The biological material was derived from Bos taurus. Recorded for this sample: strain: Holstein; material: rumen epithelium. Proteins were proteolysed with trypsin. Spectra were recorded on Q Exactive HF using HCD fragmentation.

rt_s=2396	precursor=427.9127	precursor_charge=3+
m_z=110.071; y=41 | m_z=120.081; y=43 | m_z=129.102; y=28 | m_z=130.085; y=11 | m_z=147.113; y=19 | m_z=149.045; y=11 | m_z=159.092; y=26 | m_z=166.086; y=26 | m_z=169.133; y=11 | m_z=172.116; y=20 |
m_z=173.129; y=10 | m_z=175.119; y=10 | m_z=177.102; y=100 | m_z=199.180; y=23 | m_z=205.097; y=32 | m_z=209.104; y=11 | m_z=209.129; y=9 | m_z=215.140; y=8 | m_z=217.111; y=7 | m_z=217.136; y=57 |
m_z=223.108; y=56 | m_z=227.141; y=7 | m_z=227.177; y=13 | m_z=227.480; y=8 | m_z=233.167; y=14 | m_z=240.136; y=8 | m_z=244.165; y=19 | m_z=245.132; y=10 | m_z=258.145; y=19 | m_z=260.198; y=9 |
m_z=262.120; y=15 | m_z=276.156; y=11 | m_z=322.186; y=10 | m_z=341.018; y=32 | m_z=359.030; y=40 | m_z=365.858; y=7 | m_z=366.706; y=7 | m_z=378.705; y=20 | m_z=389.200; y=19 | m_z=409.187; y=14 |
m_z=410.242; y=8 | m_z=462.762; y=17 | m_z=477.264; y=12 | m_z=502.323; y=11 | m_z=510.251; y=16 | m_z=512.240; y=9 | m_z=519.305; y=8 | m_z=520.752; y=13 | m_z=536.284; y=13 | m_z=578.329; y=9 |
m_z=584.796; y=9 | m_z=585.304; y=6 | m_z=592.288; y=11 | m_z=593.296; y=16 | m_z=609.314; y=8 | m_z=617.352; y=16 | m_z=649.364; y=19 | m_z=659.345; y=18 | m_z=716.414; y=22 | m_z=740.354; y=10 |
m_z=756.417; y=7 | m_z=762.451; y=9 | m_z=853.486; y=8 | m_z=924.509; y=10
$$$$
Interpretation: MLLAHVDLIEK (near certain)
PTMs: none; Formula: C58H100N14O16S; Calculated monoisotopic mass: 1280.7162 Da; Mass error: +0.0 ppm; Bond coverage: 8 of 10; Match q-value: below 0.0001; Protein: DNA-directed RNA polymerases I, II, and III subunit RPABC5 (POLR2L, Q32P78); Precursor neutral mass: 1280.716 Da; Order not fixed by the main ion series: M1-L2
Identified fragments:
a2: 217.136
immonium H: 110.071
y1-H2O: 129.102
y6: 716.414
y1: 147.113
y2-H2O: 258.145
y8++: 462.762
y5: 617.352
y2: 276.156
y1-NH3: 130.085
y4: 502.323
int LAH: 322.186
b2: 245.132
y8: 924.509
y7: 853.486
y9++: 519.305